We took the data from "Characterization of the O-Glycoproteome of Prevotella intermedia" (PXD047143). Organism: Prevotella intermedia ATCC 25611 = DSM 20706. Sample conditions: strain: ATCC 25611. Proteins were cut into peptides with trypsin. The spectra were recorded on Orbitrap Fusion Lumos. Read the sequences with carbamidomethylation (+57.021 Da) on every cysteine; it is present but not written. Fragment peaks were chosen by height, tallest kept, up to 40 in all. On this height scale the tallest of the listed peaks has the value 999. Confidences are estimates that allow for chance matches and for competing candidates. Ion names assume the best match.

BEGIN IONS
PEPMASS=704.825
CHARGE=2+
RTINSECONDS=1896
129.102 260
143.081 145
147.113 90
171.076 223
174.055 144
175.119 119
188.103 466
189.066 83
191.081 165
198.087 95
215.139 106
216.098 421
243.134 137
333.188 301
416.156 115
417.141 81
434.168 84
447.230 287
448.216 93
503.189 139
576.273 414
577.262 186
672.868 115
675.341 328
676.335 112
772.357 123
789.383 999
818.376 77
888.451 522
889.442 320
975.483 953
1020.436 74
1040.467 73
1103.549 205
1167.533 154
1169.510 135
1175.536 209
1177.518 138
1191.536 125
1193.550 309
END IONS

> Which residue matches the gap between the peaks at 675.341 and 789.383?
They sit 114.042 apart, and that matches asparagine (N) (residue mass 114.043).

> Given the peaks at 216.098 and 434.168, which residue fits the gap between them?
The observed gap, 218.070, agrees with the residue mass of tryptophan (W) with dioxidation, 218.069.

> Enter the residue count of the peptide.
The peptide has 12 residues.

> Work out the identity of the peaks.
[(175.12, "y1"), (333.19, "y3"), (447.23, "y4"), (576.27, "y5"), (675.34, "y6"), (789.38, "y7"), (888.45, "y8"), (975.48, "y9"), (1193.55, "y10"), (216.10, "b2"), (434.17, "b3"), (772.36, "y7-NH3"), (1175.54, "y10-H2O"), (198.09, "b2-H2O"), (416.16, "b3-H2O"), (417.14, "b3-NH3"), (503.19, "b4-H2O"), (188.10, "a2")]

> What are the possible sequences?
1. NTW(+31.99)SVNVENGTR: fairly confident

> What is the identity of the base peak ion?
The peak at m/z 789.383 is the ion y7, which here means the last 7 residues (NVENGTR), charge 1+.

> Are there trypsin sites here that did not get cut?
Count: 0.

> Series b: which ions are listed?
b2 and b3.